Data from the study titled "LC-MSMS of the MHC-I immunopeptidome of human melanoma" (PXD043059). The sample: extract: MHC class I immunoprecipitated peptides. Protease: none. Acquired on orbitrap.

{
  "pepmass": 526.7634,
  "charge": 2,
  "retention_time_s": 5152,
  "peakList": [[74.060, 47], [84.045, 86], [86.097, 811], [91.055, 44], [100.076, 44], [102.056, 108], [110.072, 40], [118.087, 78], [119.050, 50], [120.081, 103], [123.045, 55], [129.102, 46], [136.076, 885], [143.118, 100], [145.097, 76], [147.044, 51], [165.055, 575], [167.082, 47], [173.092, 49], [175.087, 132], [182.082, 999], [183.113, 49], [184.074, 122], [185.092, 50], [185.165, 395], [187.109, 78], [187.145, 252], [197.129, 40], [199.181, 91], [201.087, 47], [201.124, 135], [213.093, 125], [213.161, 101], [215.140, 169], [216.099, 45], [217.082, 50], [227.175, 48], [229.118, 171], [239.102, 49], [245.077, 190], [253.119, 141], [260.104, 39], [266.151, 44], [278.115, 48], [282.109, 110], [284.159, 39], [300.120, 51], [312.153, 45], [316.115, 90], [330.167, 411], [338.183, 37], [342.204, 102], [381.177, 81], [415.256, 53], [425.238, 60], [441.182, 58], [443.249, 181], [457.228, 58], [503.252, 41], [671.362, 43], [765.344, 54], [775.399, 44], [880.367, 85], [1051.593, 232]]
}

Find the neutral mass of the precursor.
Mass (neutral) 1051.512 Da, computed as (m/z − 1.00728) × 2.

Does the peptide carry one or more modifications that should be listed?
None to report.

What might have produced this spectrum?
TLDLIDEAY
Match confidence: firm
Runners-up: none close

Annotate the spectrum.
74.060 is a(1)+ | 84.045 is E-H2O immonium | 86.097 is L/I immonium | 102.056 is E immonium | 136.076 is Y immonium | 173.092 is internal EA-CO | 182.082 is y(1)+ | 187.145 is a(2)+ | 197.129 is b(2)-H2O+ | 199.181 is internal LI-CO | 201.087 is internal EA | 201.124 is internal LD-CO | 215.140 is b(2)+ | 217.082 is internal DE-CO | 227.175 is internal LI | 229.118 is internal LD | 245.077 is internal DE | 253.119 is y(2)+ | 312.153 is b(3)-H2O+ | 316.115 is internal DEA | 330.167 is b(3)+ | 342.204 is internal LDL | 415.256 is a(4)+ | 425.238 is b(4)-H2O+ | 443.249 is b(4)+ | 457.228 is internal DLID | 671.362 is b(6)+

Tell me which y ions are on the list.
y1 and y2.

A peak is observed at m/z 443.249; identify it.
mz=443.249; ion=b(4)+; description=the first 4 residues (TLDL), charge 1+

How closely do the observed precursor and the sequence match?
We calculate m/z 526.7610, so the error is +4.6 ppm.

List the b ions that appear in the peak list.
b2, b3, b4 and b6.